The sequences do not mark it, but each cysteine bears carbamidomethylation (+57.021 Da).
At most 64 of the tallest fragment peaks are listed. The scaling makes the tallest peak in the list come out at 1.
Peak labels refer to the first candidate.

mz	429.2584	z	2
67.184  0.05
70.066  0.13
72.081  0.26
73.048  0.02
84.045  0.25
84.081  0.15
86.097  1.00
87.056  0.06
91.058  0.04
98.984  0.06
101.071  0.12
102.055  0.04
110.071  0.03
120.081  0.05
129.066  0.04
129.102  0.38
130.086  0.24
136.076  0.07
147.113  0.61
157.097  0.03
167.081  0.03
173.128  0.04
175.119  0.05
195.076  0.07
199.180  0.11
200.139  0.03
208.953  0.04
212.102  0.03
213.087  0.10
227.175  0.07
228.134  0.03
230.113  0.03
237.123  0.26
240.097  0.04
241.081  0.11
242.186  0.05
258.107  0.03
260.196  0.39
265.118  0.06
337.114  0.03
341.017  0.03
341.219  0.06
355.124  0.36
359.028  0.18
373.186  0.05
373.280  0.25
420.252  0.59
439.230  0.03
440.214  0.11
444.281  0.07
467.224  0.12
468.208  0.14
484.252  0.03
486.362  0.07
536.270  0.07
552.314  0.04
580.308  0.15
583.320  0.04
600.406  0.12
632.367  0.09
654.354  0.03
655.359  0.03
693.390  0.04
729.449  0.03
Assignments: 84.045 imm(E-H2O), 84.081 imm(K-NH3), 86.097 imm(L/I), 87.056 imm(N), 101.071 a1+, 102.055 imm(E), 129.102 y1-H2O+, 130.086 y1-NH3+, 147.113 y1+, 199.180 LI-CO internal, 200.139 NL-CO internal, 227.175 LI internal, 228.134 NL internal, 230.113 a2+, 240.097 b2-H2O+, 241.081 b2-NH3+, 242.186 y2-H2O+, 258.107 b2+, 260.196 y2+, 341.219 NLI internal, 355.124 b3-NH3+, 373.280 y3+, 420.252 precursor-H2O++, 467.224 b4-H2O+, 468.208 b4-NH3+, 486.362 y4+, 580.308 b5-H2O+, 600.406 y5+, 693.390 b6-H2O+, 729.449 y6+
Sequence: QENLILK (high, 98%)
Modifications: none
Chemical formula: C38H68N10O12
Precursor mass error: +0.5 ppm
Intensity explained: 71%
Bonds covered: 6 of 6
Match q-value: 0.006
Measured neutral mass: 856.502 Da

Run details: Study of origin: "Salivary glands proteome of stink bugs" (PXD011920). Recorded for this sample: material: salivary glands (mature females); extract: soluble protein, trypsin digest. The peptides result from digestion with trypsin. Acquisition instrument: Q Exactive Plus.